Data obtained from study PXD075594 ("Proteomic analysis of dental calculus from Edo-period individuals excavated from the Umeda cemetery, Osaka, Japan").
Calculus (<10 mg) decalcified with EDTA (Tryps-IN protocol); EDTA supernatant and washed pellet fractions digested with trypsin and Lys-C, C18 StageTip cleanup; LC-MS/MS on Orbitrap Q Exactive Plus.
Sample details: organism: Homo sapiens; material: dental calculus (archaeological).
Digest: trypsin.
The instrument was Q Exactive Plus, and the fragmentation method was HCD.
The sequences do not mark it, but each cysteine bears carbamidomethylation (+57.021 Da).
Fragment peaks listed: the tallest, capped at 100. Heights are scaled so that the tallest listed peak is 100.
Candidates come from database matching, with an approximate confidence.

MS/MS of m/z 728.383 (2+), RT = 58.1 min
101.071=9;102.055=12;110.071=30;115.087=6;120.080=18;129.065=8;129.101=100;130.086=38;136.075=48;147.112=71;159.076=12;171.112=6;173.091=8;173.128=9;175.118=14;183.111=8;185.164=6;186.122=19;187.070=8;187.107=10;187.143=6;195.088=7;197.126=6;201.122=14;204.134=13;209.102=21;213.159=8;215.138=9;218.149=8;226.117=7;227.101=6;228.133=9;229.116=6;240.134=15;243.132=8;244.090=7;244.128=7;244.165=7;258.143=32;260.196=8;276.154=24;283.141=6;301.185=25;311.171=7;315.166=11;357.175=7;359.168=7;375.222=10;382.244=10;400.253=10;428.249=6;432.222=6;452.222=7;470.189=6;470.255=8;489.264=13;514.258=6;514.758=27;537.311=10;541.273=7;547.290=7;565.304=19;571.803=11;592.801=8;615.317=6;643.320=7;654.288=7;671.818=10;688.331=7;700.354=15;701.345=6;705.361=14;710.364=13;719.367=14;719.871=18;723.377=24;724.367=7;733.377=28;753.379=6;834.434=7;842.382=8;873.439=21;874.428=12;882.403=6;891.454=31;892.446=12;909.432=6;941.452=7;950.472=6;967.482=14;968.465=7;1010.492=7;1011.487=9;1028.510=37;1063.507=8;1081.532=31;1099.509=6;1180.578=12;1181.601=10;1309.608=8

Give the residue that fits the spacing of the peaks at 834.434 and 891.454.
It works out to 57.020, which fits glycine (G) (residue mass 57.021).

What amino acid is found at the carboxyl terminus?
Lysine (K).

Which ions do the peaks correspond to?
147.11 y1; 276.15 y2; 375.22 y3; 489.26 y4; 733.38 y6; 834.43 y7; 891.45 y8; 1028.51 y9; 514.76 y9 2+; 592.80 y11 2+; 643.32 y12 2+; 171.11 b2; 428.25 b5; 565.30 b6; 723.38 b8; 967.48 b10; 1081.53 b11; 541.27 b11 2+; 129.10 y1-H2O; 130.09 y1-NH3; 258.14 y2-H2O; 873.44 y8-H2O; 874.43 y8-NH3; 1010.49 y9-H2O; 1011.49 y9-NH3; 311.17 b4-H2O; 547.29 b6-H2O; 705.36 b8-H2O; 1063.51 b11-H2O; 244.17 a3; 400.25 a5; 537.31 a6; 719.37 parent-H2O 2+; 719.87 parent-NH3 2+; 159.08 internal GT; 195.09 internal HG; 201.12 internal VE-CO; 229.12 internal VE; 315.17 internal GTGV; 359.17 internal PFN; 102.06 immonium E; 110.07 immonium H; 120.08 immonium F

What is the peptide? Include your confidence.
LGTGVHGTPFNVEK, probability 0.99

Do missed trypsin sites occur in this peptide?
None present.

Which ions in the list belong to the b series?
b2, b5, b6, b8, b10 and b11.